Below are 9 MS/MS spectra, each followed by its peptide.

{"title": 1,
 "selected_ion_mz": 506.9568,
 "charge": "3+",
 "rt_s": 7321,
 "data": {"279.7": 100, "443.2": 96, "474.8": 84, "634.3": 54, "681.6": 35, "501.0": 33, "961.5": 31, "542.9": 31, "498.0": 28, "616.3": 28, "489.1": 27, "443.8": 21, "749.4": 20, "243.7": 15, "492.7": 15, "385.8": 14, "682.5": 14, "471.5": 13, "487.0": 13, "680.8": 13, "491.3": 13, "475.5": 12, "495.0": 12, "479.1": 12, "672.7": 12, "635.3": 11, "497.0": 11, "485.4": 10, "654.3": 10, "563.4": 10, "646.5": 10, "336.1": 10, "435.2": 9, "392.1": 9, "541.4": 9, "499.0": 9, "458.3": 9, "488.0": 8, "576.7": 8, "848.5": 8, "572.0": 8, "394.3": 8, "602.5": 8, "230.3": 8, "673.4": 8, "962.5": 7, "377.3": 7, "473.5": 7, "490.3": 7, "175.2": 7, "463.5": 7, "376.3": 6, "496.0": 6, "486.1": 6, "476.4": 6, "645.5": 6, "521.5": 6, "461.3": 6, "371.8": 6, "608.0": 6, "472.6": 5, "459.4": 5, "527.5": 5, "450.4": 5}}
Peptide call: [+229.1629]-RGDIVDAQFLR - 0.99
Molecular formula: C64[13C]4H112N19[15N]O19
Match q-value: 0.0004
Peak annotations: b3²⁺ at 279.7, b2 or b6²⁺ at 443.2, y5 at 634.3, precursor-H2O³⁺ at 501.0, y8 at 961.5, b8²⁺ at 542.9, b9²⁺ at 616.3, y6 at 749.4, b5²⁺ at 385.8, b7²⁺ at 479.1, b10²⁺ at 672.7, y5+i at 635.3, b4-NH3 at 654.3, y4 at 563.4, y3 at 435.2, y7 at 848.5, y8+i at 962.5, y1 at 175.2

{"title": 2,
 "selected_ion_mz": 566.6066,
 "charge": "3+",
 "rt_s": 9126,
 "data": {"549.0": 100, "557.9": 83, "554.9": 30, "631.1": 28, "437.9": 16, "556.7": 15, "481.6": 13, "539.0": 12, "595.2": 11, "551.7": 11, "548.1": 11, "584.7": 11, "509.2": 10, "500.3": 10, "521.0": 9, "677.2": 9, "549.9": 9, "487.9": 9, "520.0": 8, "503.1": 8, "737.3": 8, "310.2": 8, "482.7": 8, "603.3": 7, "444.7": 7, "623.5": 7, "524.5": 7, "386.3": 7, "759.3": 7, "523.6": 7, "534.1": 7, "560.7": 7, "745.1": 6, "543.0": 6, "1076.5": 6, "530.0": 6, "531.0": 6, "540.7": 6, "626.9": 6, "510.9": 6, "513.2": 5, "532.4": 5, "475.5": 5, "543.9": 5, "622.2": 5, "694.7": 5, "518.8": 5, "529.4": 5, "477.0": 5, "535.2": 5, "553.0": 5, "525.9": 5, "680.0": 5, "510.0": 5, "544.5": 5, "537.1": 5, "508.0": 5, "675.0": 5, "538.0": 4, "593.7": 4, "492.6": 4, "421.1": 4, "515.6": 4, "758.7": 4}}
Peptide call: [+229.1629]-VDATEESDLAQQY - 0.90
Molecular formula: C69[13C]4H113N16[15N]O29
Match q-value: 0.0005
Peak annotations: b10²⁺ at 631.1, b6²⁺ at 437.9, b7²⁺ at 481.6, b8²⁺ at 539.0, b9²⁺ at 595.2, y4 at 509.2, y6 at 737.3, y2 at 310.2, b8 at 1076.5, y5 at 622.2, y3-NH3 at 421.1

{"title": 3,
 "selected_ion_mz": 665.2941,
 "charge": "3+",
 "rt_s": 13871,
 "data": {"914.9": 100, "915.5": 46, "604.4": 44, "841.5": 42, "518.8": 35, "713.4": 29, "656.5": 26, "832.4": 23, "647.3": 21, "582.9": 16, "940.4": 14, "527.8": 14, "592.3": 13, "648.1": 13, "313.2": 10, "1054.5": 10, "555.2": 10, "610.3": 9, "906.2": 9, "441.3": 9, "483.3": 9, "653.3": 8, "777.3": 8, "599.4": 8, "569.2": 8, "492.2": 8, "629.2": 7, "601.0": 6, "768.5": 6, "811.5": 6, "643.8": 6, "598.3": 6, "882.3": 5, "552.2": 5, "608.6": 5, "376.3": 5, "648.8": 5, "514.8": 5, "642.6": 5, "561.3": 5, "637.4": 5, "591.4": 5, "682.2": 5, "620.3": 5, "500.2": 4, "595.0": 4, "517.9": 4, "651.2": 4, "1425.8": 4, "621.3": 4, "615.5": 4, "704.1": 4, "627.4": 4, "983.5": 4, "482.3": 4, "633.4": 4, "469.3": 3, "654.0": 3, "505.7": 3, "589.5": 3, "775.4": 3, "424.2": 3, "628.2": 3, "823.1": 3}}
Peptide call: [+229.1629]-C[+57.0215]TEDM[+15.9949]TAEELQQFF - 0.90
Molecular formula: C82[13C]4H129N18[15N]O31S2
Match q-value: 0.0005
Peak annotations: b13²⁺ at 914.9, b12²⁺ at 841.5, b7-H2O²⁺ at 518.8, b10²⁺ at 713.4, b12-H2O²⁺ at 832.4, y7 at 940.4, b7²⁺ at 527.8, a3 or b8²⁺ at 592.3, y2 at 313.2, b7 at 1054.5, b13-H2O²⁺ at 906.2, y3 at 441.3, b11²⁺ at 777.3, y4 at 569.2, y6 at 811.5, b5 at 882.3, y4-NH3 at 552.2, b3 at 620.3, b10 at 1425.8, b6 at 983.5, y3-NH3 at 424.2

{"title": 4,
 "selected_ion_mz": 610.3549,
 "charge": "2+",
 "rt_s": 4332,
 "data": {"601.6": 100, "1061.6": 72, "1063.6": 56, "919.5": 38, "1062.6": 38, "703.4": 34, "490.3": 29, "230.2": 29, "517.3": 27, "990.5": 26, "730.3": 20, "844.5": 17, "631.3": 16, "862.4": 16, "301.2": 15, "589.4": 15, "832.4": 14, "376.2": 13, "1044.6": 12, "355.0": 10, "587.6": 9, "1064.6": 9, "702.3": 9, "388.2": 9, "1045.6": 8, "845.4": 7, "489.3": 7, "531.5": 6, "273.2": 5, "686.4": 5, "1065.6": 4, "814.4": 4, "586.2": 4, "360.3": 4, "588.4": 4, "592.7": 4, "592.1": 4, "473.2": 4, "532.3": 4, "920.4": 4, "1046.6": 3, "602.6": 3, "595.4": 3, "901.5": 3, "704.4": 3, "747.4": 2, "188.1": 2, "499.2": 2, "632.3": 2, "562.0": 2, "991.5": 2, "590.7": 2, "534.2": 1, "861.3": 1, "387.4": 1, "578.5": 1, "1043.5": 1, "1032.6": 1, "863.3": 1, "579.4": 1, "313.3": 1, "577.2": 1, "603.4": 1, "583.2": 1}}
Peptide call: [+229.1629]-ASENVNK[+229.1629] - 0.99
Molecular formula: C46[13C]8H92N12[15N]2O17
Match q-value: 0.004
Peak annotations: precursor-H2O²⁺ at 601.6, y6 at 919.5, y4 at 703.4, y2 at 490.3, b3 at 517.3, b5 at 730.3, b6 at 844.5, b4 at 631.3, b1 at 301.2, y3 at 589.4, y5 at 832.4, y1 at 376.2, b2 at 388.2, b6+i at 845.4, a3 at 489.3, a1 at 273.2, y4-NH3 at 686.4, y5-H2O at 814.4, a2 at 360.3, y2-NH3 at 473.2, y6+i at 920.4, y6-H2O at 901.5, y4+i at 704.4, b3-H2O at 499.2, b4+i at 632.3

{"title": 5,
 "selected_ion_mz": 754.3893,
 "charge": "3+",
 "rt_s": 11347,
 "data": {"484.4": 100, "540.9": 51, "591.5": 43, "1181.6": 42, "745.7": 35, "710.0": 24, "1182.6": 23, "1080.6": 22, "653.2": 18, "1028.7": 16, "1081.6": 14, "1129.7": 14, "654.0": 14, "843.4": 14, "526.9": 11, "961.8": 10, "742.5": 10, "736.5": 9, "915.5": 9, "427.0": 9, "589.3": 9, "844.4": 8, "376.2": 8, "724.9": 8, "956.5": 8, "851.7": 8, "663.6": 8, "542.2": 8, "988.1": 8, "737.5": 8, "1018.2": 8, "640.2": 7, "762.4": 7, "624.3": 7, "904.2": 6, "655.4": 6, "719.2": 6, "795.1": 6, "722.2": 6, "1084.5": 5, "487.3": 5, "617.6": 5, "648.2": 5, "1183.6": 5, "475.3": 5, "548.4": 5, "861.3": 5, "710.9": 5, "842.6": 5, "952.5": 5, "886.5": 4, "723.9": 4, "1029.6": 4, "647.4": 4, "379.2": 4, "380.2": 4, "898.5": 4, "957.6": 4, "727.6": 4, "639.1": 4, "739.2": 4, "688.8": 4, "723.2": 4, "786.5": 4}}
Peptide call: [+229.1629]-AADHVEDLPGALSTLSDLHA - 0.99
Molecular formula: C95[13C]4H158N25[15N]O34
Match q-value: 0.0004
Peak annotations: b7²⁺ at 484.4, b8²⁺ at 540.9, y12²⁺ at 591.5, y12 at 1181.6, b12²⁺ at 710.0, y12+i at 1182.6, b8 at 1080.6, b11²⁺ at 653.2, b8+i at 1081.6, y8 at 843.4, b17²⁺ at 961.8, b6²⁺ at 427.0, b9²⁺ at 589.3, y8+i at 844.4, b19³⁺ at 724.9, y9 at 956.5, b15-H2O²⁺ at 851.7, y5 at 542.2, b18²⁺ at 1018.2, b4 at 624.3, b16²⁺ at 904.2, y6 at 655.4, y11 at 1084.5, b3 at 487.3, y9+i at 957.6

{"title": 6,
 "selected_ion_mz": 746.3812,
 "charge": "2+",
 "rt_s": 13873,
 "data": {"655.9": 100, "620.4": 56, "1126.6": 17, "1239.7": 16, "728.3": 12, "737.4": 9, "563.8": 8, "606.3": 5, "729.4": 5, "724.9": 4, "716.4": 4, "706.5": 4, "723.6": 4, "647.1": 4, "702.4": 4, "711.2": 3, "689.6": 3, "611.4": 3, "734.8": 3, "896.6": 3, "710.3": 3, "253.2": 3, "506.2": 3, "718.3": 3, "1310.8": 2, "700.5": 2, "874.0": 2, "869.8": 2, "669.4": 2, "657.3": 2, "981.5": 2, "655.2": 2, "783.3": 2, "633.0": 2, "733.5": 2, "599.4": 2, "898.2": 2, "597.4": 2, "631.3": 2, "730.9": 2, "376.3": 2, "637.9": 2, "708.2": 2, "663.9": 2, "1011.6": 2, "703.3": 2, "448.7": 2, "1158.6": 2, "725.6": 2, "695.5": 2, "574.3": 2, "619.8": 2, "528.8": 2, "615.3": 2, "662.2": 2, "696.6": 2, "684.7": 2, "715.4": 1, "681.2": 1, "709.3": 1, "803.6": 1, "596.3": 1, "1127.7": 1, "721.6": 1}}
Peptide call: [+229.1629]-LYYNLDDIAY - 0.90
Molecular formula: C68[13C]4H103N12[15N]O21
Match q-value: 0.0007
Peak annotations: b7 at 1126.6, b8 at 1239.7, precursor-H2O²⁺ at 737.4, b5 at 896.6, y2 at 253.2, b2 at 506.2, b9 at 1310.8, b3 at 669.4, b6 at 1011.6, b7+i at 1127.7

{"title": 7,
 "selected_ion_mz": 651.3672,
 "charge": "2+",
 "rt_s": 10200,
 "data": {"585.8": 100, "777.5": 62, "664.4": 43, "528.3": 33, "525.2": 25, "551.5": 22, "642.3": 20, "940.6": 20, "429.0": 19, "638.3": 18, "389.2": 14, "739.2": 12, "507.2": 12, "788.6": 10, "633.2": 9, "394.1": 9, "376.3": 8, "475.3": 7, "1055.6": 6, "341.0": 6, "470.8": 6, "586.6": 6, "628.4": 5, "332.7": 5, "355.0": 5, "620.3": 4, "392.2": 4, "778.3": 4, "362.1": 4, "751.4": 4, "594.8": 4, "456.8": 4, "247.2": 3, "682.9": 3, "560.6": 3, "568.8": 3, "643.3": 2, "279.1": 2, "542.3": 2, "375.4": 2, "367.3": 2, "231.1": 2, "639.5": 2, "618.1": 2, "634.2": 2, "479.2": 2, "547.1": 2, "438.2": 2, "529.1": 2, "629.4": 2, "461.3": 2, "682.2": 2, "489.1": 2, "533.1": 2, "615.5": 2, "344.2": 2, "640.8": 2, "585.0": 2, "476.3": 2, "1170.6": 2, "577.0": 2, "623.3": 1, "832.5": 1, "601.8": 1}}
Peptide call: [+229.1629]-HALIIYDDL - 0.99
Molecular formula: C58[13C]4H97N12[15N]O17
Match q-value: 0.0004
Peak annotations: b8²⁺ at 585.8, b5 at 777.5, b4 at 664.4, b7²⁺ at 528.3, y4 at 525.2, b3 at 551.5, precursor-H2O²⁺ at 642.3, b6 at 940.6, y5 at 638.3, b5²⁺ at 389.2, y4-H2O at 507.2, b7 at 1055.6, b6²⁺ at 470.8, b4²⁺ at 332.7, y5-H2O at 620.3, b5+i at 778.3, y3 at 362.1, y6 at 751.4, y2 at 247.2, b1 at 367.3, b8 at 1170.6

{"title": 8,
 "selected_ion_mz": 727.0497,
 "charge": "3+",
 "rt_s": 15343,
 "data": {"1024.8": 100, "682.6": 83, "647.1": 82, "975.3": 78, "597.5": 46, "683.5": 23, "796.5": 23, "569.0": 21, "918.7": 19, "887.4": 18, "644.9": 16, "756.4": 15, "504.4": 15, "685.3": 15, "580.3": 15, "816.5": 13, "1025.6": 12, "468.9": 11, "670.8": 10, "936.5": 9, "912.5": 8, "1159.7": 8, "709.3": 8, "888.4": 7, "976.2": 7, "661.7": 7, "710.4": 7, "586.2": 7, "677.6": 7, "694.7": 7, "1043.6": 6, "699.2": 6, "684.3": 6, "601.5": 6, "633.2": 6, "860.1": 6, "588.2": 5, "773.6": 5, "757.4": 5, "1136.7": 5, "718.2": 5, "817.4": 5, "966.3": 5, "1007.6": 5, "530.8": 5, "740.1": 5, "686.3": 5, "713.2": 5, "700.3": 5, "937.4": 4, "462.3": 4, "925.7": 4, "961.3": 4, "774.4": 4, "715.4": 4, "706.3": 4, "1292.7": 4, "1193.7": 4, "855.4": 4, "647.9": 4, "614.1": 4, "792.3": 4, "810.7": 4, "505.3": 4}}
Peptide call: [+229.1629]-ALIDMYAEGVADLDEIVL - 0.90
Molecular formula: C95[13C]4H160N19[15N]O32S
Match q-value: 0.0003
Peak annotations: b17²⁺ at 1024.8, b11²⁺ at 682.6, b10²⁺ at 647.1, b16²⁺ at 975.3, b9²⁺ at 597.5, b13²⁺ at 796.5, b8²⁺ at 569.0, b15²⁺ at 918.7, y8 at 887.4, b7²⁺ at 504.4, y7 at 816.5, b6²⁺ at 468.9, b6 at 936.5, y8+i at 888.4, y10 at 1043.6, b5 at 773.6, b8 at 1136.7, y7+i at 817.4, b7 at 1007.6, b6+i at 937.4, b10 at 1292.7, b9 at 1193.7

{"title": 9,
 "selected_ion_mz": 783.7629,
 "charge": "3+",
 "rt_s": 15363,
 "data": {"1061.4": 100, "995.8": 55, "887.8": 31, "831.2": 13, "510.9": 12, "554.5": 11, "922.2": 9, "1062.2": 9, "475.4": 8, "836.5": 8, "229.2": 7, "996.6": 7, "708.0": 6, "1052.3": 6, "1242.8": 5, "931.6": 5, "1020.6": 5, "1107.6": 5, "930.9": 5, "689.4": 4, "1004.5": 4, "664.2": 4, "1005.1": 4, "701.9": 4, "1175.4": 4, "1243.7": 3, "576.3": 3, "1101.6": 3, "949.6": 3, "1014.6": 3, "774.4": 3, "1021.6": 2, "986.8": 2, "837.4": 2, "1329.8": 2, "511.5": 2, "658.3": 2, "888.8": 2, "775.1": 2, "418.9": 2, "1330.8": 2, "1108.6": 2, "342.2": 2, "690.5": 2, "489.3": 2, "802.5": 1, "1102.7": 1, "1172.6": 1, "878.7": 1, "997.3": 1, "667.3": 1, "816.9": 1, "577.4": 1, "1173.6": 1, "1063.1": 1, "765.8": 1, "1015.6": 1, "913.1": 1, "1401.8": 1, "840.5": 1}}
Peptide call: [+229.1629]-ATESAFIASPEDVLISFLPL - 0.90
Molecular formula: C107[13C]4H174N21[15N]O33
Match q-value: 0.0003
Peak annotations: b18²⁺ at 1061.4, b17-H2O²⁺ at 995.8, b15²⁺ at 887.8, b14²⁺ at 831.2, b8²⁺ at 510.9, b9²⁺ at 554.5, b16-H2O²⁺ at 922.2, b6 at 836.5, y2 at 229.2, b18-H2O²⁺ at 1052.3, y11 at 1242.8, b8 at 1020.6, b9 at 1107.6, b17²⁺ at 1004.5, y11+i at 1243.7, y5 at 576.3, b7 at 949.6, b13²⁺ at 774.4, b8+i at 1021.6, b6+i at 837.4, y12 at 1329.8, y12+i at 1330.8, b9+i at 1108.6, y5+i at 577.4

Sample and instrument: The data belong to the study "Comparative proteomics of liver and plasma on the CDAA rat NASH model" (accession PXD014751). The sample originates from Rattus norvegicus. Protein cleavage by trypsin. Instrument used: Orbitrap Fusion Lumos. Fragmentation used: CID. Fragment tolerance: 0.5 m/z.